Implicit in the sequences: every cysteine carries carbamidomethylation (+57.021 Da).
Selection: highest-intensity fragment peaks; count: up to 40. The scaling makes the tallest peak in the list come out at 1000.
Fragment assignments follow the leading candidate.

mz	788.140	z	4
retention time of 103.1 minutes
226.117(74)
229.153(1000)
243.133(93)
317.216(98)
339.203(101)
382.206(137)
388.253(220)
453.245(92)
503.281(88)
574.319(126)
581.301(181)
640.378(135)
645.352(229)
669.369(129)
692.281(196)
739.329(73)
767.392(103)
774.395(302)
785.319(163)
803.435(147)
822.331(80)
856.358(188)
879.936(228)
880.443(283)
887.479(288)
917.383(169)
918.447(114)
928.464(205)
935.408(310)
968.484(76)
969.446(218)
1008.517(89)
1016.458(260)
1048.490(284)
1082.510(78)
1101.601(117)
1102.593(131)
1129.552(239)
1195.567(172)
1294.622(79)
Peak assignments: {"317.216": "y3+ +GIK", "388.253": "y4+ +A", "503.281": "y5+ +D", "574.319": "y6+ +A", "645.352": "y7+ +A", "774.395": "y8+ +E", "887.479": "y9+ +L", "879.936": "y17++", "928.464": "y18++ +P", "822.331": "b7+", "935.408": "b8+ +L", "1048.490": "b9+ +I", "1195.567": "b10+ +F", "1294.622": "b11+ +V", "880.443": "y17++ iso1"}
Likeliest peptide: KTECDTSLIFVPPPFCADAILEAADAGIK
Probability: 0.90
PTMs: only the fixed ones
Elemental formula: C140H221N33O45S2
Protein match: Succinate--CoA ligase [ADP-forming] subunit alpha (sucD, A0A0K2G850)
Residues: 63-91
Protein's organism: Nitrospira moscoviensis
Neutral mass: 3148.531 Da
Stretches of unproven order: K1-S7, P13-I20, G27-K29

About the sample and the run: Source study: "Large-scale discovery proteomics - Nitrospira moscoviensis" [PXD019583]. This one is from Nitrospira moscoviensis. Conditions of this sample: run type: fraction series; strain: M-1; genome: NZ_CP011801.1; material: cells; medium: NOB mineral salts medium with nitrite; setting: membrane bioreactor, steady state; extract: soluble protein fraction, high pH reversed-phase fractionated; fraction: high pH fraction 6. Proteolysis: trypsin. Note that the instrument was Q Exactive.